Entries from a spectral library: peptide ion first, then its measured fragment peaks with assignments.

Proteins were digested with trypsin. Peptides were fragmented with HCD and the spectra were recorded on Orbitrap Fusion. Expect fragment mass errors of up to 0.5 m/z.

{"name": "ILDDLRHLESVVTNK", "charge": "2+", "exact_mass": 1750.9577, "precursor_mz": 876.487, "mzs": [129.09,130.04,136.10,147.03,185.16,199.18,213.19,226.05,227.22,244.14,261.07,327.18,342.17,345.10,362.17,461.28,488.64,553.33,571.29,587.85,596.85,632.45,637.42,646.47,648.49,664.41,696.03,706.05,726.37,733.51,737.49,746.50,777.45,828.45,836.49,858.68,867.68,868.47,918.08,919.04,930.75,953.54,976.61,1009.97,1017.03,1054.36,1097.67,1098.51,1105.63,1106.52,1141.63,1158.67,1186.41,1192.61,1263.72,1291.61,1292.63,1362.78,1363.80,1390.65,1391.75,1473.71,1491.79,1492.70], "intensities": [71,28,23,27,52,24,30,22,20,15,61,15,17,20,100,42,15,25,19,45,81,42,57,51,65,40,41,23,16,17,52,28,22,30,36,23,91,52,50,17,16,48,22,27,16,23,30,16,29,16,20,23,22,15,17,42,24,25,15,88,47,16,17,18], "annotation": ["y1-H2O","","","y1","","a2","","","","y2-NH3","y2","","b3","y3-NH3","y3","y4","","b9(2+)","","","b10(2+)","","","b11(2+)","y11(2+)","","b12(2+)","y12(2+)","b6","","","b13(2+)","","","","","precursor-H2O(2+)","","","","","","b8","","","","","","b9","b9 iso1","","","","b10","","b11","b11 iso1","","","b12","b12 iso1","b13-H2O","b13","b13 iso1"]}
Match probability: 99%

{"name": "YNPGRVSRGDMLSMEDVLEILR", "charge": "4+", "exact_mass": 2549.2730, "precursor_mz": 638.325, "mzs": [120.19,129.13,136.04,175.09,185.16,187.13,201.10,215.18,229.16,231.05,233.19,288.19,322.18,328.21,367.19,376.10,378.17,385.18,401.21,402.15,463.09,488.73,495.02,497.58,500.78,512.25,530.26,531.31,551.87,558.15,627.48,643.42,644.42,673.75,691.92,708.93,717.39,742.45,766.42,782.95,792.07,841.59,847.56,857.45,858.47,859.40,896.29,905.05,905.91,949.48,954.54,955.39,986.63,1005.39,1011.15,1011.94,1018.46,1075.74,1076.48,1136.62,1197.72], "intensities": [5,9,13,9,6,5,5,5,6,7,7,8,5,2,2,3,3,2,14,4,2,2,2,3,3,4,32,12,8,3,6,40,12,8,7,10,25,12,11,17,15,14,11,13,7,6,6,100,27,4,27,5,4,2,5,2,1,3,2,1,1], "annotation": ["","","Imm-Y","y1","","","y3(2+)","","","","","y2","y5(2+)","","","","","","y3","y3 iso1","","","","","","y4-H2O","y4","y4 iso1","b10(2+)","","","y5","y5 iso1","b12(2+)","","","b13(2+)","y6","","","","","b15(2+)","y7","y7 iso1","","","b16(2+)","","","b17(2+)","","y8","","b18(2+)","","","","","",""]}
Match probability: 99%

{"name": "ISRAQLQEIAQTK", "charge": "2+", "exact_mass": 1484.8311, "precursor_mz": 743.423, "mzs": [129.11,130.06,136.08,147.04,175.12,180.10,200.12,228.12,230.15,248.20,255.15,272.21,341.29,343.24,357.15,358.26,359.13,376.14,429.32,447.25,454.41,463.88,494.29,520.21,555.40,556.25,560.27,561.27,590.42,613.69,620.05,624.45,641.26,658.28,669.30,711.47,734.54,735.35,794.41,797.40,841.32,842.37,898.42,916.43,926.46,927.42,930.37,979.45,980.35,1037.49,1039.54,1040.52,1043.58,1080.40,1082.48,1110.54,1111.57,1129.51,1210.55,1226.52,1238.59,1239.55,1339.62,1340.67], "intensities": [65,47,27,53,29,41,23,21,35,68,22,29,17,16,18,20,45,16,15,43,17,34,16,32,19,30,37,19,22,55,25,21,21,21,26,33,100,24,35,32,41,20,22,22,97,36,19,21,22,27,59,37,19,15,32,72,41,18,15,72,59,41,30,26], "annotation": ["y1-H2O","","","y1","","","","","","y2","","","","","b3","","","y3","","y4","","b8(2+)","","b9(2+)","","b5","y5","","","","","","","","b6","","precursor-H2O(2+)","","","b7","","","a8","","b8","b8 iso1","y8","","","","b9","b9 iso1","","","","b10","b10 iso1","y10","","","b11","b11 iso1","b12","b12 iso1"]}
Match probability: 99%

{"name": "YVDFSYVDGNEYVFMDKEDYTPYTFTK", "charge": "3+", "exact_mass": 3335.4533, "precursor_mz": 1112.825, "mzs": [129.13,136.04,137.03,166.09,187.11,199.12,235.11,236.11,247.10,248.09,251.08,263.08,332.10,344.20,350.12,378.14,379.18,380.15,495.24,496.24,497.22,536.41,537.31,594.18,610.22,612.19,651.44,747.45,756.31,757.30,758.31,807.92,857.32,882.06,893.57,989.58,994.26,995.10,1012.56,1020.51,1024.59,1071.49,1072.44,1073.57,1131.73,1170.57,1171.55,1174.70,1175.56,1231.77,1232.60,1233.54,1264.51,1281.71,1282.45,1363.26,1364.24,1398.12,1406.83,1407.66,1411.32,1480.47,1537.85,1538.73], "intensities": [9,86,9,10,8,8,100,13,9,15,9,45,20,11,14,59,15,11,17,19,24,21,9,10,9,12,11,9,38,22,10,9,13,8,15,11,9,9,9,10,12,59,53,33,10,10,12,38,22,13,54,14,12,24,27,23,17,9,22,30,10,20,22,22], "annotation": ["y1-H2O","Imm-Y","","","","","a2","","","y2","","b2","","","a3","b3","b3 iso1","","","y4","a4","","","b5-H2O","","b5","","","y6","","","","y7","","y14(2+)","b8","","","","y8","y16(2+)","","","","","","","y19(2+)","","","","","y10","y21(2+)","","y22(2+)","","","y23(2+)","","","y24(2+)","y25(2+)",""]}
Match probability: 99%